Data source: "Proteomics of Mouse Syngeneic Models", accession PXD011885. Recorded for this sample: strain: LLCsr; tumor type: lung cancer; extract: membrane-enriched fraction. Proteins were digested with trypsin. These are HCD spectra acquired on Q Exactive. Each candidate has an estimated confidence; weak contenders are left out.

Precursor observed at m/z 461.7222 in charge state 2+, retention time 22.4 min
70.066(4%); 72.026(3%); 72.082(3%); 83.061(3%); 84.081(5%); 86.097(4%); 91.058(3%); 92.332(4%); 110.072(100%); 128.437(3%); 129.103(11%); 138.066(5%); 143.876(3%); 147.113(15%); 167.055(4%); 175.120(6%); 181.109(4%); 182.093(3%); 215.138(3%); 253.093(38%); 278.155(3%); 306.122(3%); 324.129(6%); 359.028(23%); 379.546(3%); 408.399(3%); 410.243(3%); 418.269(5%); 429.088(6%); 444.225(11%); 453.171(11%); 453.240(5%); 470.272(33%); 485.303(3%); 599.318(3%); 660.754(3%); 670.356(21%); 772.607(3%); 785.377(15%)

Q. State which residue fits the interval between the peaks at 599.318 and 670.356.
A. The gap amounts to 71.038; the matching residue is alanine (A) at residue mass 71.037.

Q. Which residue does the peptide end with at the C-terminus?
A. Arginine [R].

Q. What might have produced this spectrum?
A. HDAEPPTR (99%)

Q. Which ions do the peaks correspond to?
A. imm(P) (70.07); imm(H) (110.07); y1+ (175.12); b2+ (253.09); b3-H2O+ (306.12); b3+ (324.13); b4+ (453.17); y4-NH3+ (453.24); y4+ (470.27); y5+ (599.32); y6+ (670.36); y7+ (785.38)